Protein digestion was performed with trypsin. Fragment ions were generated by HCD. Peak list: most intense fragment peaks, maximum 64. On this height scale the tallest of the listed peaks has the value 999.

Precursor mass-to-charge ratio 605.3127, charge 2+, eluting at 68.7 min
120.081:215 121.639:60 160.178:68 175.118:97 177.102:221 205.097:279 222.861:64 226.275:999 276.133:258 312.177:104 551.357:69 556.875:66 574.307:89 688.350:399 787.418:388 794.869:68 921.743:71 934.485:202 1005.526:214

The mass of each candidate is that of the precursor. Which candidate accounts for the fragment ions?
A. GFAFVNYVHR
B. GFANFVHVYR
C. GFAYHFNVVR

GFAFVNYVHR, listed as A. Count the b and y ions that match: 9 for A, 6 for B and 5 for C.

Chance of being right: 99%
Peaks accounted for:
688.350,y(5)+
787.418,y(6)+
205.097,b(2)+
276.133,b(3)+
177.102,a(2)+
120.081,imm F
1005.526,y(8)+
934.485,y(7)+
312.177,y(2)+
175.118,y(1)+
574.307,y(4)+